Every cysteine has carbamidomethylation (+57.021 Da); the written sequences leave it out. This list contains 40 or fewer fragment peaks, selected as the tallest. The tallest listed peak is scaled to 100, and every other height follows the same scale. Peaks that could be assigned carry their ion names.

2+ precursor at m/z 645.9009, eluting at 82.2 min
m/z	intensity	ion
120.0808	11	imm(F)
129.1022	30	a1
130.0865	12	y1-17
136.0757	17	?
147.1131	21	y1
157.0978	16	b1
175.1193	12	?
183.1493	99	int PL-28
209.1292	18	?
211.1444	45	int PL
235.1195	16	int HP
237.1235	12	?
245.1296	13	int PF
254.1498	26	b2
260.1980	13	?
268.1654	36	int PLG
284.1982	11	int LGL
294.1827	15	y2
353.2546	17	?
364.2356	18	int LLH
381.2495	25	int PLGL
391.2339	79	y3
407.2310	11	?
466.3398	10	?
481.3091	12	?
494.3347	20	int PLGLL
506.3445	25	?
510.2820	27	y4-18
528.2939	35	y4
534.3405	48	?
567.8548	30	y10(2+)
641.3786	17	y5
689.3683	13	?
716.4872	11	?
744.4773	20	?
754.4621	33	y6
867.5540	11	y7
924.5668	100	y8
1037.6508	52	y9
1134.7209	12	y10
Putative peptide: (+43.01)-LPLGLLLHPFK
How sure: near certain, 99%
Precursor error: +1.0 ppm
Matched intensity: 77%
Observed mass: 1289.787 Da
Order not shown by the fragments: none

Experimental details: The sample comes from Homo sapiens. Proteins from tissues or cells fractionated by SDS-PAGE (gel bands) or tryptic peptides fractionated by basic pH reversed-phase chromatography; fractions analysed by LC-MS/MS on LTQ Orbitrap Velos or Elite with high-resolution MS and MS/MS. The digestion used trypsin. The data were collected using HCD fragmentation.